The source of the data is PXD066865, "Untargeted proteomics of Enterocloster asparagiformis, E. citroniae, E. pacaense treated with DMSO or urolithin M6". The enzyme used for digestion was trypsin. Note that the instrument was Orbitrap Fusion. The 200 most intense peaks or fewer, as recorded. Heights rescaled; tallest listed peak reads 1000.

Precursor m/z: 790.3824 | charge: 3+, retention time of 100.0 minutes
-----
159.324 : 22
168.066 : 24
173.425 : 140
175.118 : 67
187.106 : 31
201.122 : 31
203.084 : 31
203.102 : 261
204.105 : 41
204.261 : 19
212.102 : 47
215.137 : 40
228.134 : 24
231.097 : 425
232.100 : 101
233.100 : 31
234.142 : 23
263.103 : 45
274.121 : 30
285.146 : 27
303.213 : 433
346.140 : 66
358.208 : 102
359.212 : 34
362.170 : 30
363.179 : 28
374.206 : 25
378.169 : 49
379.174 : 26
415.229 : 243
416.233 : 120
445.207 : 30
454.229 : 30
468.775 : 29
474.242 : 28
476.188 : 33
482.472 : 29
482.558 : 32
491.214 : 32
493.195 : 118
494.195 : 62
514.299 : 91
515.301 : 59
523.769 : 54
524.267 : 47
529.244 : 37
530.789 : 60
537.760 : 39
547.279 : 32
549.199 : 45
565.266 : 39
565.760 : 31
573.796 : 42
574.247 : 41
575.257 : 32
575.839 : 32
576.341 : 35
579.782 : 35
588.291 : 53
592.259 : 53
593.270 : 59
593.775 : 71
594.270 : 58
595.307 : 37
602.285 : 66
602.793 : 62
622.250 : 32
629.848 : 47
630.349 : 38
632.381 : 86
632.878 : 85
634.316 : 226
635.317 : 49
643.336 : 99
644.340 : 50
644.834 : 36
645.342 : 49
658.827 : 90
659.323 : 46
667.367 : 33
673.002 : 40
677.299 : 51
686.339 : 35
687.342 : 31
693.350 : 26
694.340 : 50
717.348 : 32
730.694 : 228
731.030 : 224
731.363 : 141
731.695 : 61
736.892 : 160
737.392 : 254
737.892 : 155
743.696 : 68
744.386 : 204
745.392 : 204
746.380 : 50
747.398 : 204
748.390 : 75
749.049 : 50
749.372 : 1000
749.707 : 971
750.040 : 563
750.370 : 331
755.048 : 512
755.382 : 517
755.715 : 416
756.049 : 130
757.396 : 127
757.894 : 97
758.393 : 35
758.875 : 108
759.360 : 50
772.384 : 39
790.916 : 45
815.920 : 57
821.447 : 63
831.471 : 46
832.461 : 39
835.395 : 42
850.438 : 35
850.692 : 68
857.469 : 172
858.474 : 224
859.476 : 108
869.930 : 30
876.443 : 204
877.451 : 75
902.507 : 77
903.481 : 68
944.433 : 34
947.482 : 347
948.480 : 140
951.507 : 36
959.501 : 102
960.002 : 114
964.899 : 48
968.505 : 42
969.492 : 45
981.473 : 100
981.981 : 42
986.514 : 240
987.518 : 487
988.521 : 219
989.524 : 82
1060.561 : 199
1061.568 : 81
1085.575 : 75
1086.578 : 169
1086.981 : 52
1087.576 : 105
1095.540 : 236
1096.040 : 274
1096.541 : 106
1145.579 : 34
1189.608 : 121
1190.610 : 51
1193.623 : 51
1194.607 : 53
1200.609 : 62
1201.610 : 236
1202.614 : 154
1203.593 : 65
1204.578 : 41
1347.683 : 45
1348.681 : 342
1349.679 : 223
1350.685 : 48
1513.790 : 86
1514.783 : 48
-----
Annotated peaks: 175.118 is y1 +R | 303.213 is y2 +K | 547.279 is y4 +ED | 634.316 is y5 +S | 747.398 is y6 +I | 374.206 is y6²⁺ | 876.443 is y7 +E | 947.482 is y8 +A | 474.242 is y8²⁺ | 1060.561 is y9 +I | 530.789 is y9²⁺ | 1189.608 is y10 +E | 595.307 is y10²⁺ | 1513.790 is y13 +PNI | 757.396 is y13²⁺ | 821.447 is y14²⁺ +K | 959.501 is y16²⁺ +FE | 643.336 is y11-NH3²⁺ | 748.390 is y13-H2O²⁺ | 454.229 is internal PNIE | 635.317 is y5 M+1 | 757.894 is y13²⁺ M+1 | 758.393 is y13²⁺ M+2 | 877.451 is y7 M+1 | 948.480 is y8 M+1 | 960.002 is y16²⁺ M+1 | 1061.568 is y9 M+1 | 1190.610 is y10 M+1 | 1514.783 is y13 M+1
Candidates:
  [+42.0106]-M[+15.9949]FDFEKPNIEIAEISEDKR [firm, 99%]
Modifications: acetylation on the N-terminus and oxidation on M1; Elemental formula: C104H161N25O36S; Precursor error: -0.1 ppm; Bond coverage: 12 of 18; Protein: DNA-directed RNA polymerase subunit alpha (rpoA, A0A3E2V8E9); Organism: Enterocloster citroniae; Order not fixed by the main ion series: M1-D3, F4-E5, P7-I9, E16-D17
Probably mixed in: TEFDVELTEVGPNK, charge 2, m/z 789.39; its peaks: 231.097 is b2 | 358.208 is y3 | 378.169 is b3 | 415.229 is y4 | 493.195 is b4 | 514.299 is y5 | 592.259 is b5 | 744.386 is y7 | 857.469 is y8 | 986.514 is y9 | 1200.609 is y11 | 1347.683 is y12